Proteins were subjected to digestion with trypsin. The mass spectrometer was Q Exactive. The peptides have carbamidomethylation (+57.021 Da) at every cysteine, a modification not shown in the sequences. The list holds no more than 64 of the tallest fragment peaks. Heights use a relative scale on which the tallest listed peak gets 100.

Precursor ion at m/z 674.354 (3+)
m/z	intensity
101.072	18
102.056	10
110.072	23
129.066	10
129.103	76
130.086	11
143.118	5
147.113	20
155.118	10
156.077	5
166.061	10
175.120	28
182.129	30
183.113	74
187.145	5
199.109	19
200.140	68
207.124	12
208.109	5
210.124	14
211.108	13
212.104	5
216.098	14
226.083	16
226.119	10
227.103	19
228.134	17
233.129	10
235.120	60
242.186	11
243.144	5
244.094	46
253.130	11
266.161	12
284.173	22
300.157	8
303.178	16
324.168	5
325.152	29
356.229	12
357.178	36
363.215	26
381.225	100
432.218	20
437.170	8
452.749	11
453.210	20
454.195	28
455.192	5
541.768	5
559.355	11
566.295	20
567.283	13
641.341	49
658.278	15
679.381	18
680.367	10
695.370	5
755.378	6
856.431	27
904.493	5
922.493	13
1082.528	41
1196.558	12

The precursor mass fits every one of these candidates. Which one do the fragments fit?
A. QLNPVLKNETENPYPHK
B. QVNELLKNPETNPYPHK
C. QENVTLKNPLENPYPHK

Answer: B
The number of matched b and y ions is 5 for A, 9 for B and 5 for C.

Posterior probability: 99%
Identified fragments: 101.072 is a1; 102.056 is Imm-E; 110.072 is Imm-H; 129.103 is y1-H2O; 130.086 is y1-NH3; 147.113 is y1; 199.109 is int. PE-CO; 200.140 is a2; 207.124 is int. PH-CO; 210.124 is b2-H2O; 211.108 is b2-NH3; 212.104 is int. NP; 216.098 is int. TN; 226.083 is int. NE-H2O; 227.103 is int. PE; 228.134 is b2; 235.120 is int. PH; 242.186 is int. LK; 243.144 is int. KN; 244.094 is int. NE; 266.161 is y2-H2O; 284.173 is y2; 324.168 is b3-H2O; 325.152 is b3-NH3; 356.229 is int. LKN; 357.178 is int. NEL; 363.215 is y3-H2O; 381.225 is y3; 453.210 is b4-H2O; 454.195 is b4-NH3; 541.768 is y9^2; 566.295 is b5-H2O; 567.283 is b5-NH3; 641.341 is y5; 679.381 is b6-H2O; 680.367 is b6-NH3; 755.378 is y6; 856.431 is y7; 922.493 is b8-NH3; 1082.528 is y9